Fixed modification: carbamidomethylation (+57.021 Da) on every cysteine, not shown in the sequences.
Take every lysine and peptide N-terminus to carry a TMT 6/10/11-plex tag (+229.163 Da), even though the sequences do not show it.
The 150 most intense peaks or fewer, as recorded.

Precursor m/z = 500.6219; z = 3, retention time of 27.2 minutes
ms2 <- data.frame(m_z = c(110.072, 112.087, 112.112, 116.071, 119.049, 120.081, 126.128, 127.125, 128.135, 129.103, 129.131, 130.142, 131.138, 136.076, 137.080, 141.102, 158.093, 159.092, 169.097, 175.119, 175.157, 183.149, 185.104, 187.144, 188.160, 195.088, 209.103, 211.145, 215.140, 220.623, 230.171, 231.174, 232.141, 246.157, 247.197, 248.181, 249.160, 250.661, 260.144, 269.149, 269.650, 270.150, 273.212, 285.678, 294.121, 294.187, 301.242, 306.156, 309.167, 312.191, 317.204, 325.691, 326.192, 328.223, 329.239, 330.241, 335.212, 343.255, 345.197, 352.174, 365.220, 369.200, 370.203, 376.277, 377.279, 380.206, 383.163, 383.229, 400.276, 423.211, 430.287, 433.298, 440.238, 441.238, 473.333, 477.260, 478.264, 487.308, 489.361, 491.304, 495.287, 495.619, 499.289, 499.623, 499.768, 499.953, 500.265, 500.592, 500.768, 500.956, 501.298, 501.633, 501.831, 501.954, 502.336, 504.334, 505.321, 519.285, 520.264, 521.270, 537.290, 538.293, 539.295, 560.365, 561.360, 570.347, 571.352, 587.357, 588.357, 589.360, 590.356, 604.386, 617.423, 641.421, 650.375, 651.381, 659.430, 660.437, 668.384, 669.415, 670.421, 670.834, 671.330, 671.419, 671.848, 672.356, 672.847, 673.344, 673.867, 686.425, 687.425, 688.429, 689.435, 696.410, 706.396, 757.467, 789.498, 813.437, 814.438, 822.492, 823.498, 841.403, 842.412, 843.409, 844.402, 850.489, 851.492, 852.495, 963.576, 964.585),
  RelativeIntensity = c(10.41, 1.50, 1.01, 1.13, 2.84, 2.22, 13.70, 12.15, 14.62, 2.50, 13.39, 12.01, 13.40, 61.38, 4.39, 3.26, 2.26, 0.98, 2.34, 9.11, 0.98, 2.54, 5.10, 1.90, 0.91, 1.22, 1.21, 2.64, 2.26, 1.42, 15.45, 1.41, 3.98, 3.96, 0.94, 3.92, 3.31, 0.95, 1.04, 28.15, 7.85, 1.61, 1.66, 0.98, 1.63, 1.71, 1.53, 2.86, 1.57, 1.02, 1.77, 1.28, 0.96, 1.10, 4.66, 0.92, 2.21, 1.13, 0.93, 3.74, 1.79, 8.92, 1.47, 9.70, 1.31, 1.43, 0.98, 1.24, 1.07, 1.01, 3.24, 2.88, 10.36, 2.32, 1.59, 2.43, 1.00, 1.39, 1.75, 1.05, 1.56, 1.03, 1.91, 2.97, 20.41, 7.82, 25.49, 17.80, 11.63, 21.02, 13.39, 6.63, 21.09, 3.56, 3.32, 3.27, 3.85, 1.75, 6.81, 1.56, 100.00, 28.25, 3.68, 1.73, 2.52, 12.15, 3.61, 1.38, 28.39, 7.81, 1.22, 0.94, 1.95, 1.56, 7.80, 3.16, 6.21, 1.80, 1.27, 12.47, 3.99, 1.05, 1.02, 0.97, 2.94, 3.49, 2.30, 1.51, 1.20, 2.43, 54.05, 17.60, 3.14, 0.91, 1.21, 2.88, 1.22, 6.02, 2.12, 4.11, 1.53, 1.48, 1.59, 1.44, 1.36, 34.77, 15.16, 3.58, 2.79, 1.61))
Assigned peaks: [(110.072, "H immonium"), (112.087, "R-NH3 immonium"), (126.128, "reporter ion"), (127.125, "reporter ion"), (128.135, "reporter ion"), (129.131, "reporter ion"), (130.142, "reporter ion"), (131.138, "reporter ion"), (136.076, "Y immonium"), (137.080, "Y immonium M+1"), (141.102, "internal PA-CO"), (158.093, "y(1)-NH3"), (169.097, "internal PA"), (175.119, "y(1)"), (183.149, "internal IP-CO"), (185.104, "y(3)++"), (195.088, "internal HG"), (209.103, "internal AH"), (211.145, "internal IP"), (220.623, "y(4)++"), (230.171, "whole tag"), (231.174, "whole tag M+1"), (232.141, "y(2)"), (269.149, "y(5)++"), (269.650, "y(5)++ M+1"), (270.150, "y(5)++ M+2"), (301.242, "a(1)"), (306.156, "internal PAH"), (325.691, "y(6)++"), (326.192, "y(6)++ M+1"), (329.239, "b(1)"), (330.241, "b(1) M+1"), (352.174, "y(3)-NH3"), (369.200, "y(3)"), (370.203, "y(3) M+1"), (423.211, "y(4)-NH3"), (430.287, "b(2)"), (440.238, "y(4)"), (441.238, "y(4) M+1"), (473.333, "a(3)"), (520.264, "y(5)-NH3"), (521.270, "y(5)-NH3 M+1"), (537.290, "y(5)"), (538.293, "y(5) M+1"), (539.295, "y(5) M+2"), (560.365, "a(4)"), (570.347, "b(4)-H2O"), (571.352, "b(4)-H2O M+1"), (588.357, "b(4)"), (589.360, "b(4) M+1"), (650.375, "y(6)"), (651.381, "y(6) M+1"), (659.430, "a(5)"), (660.437, "a(5) M+1"), (669.415, "b(5)-H2O"), (670.421, "b(5)-H2O M+1"), (671.419, "b(5)-H2O M+2"), (687.425, "b(5)"), (688.429, "b(5) M+1"), (689.435, "b(5) M+2"), (813.437, "y(7)"), (814.438, "y(7) M+1"), (822.492, "a(6)"), (823.498, "a(6) M+1"), (850.489, "b(6)"), (851.492, "b(6) M+1"), (852.495, "b(6) M+2"), (963.576, "b(7)"), (964.585, "b(7) M+1")]
Candidate: VTASVYIPAHGR (99%)
Chemical formula: C65[13C]4H111N18[15N]O18; Precursor error: -1.4 ppm; Backbone bonds with an ion: 10 of 11; Protein match: WD repeat-containing protein 7 (Wdr7, Q920I9); Taxon: Mus musculus; Neutral mass: 1498.844 Da; Order taken from the database: A3-S4

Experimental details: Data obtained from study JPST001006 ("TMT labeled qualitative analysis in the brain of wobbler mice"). This one is from Mus musculus. Experimental condition: material: brain; tmt mix: wobbler and wild type; fraction: 12. Digest: trypsin. Instrument = Q Exactive.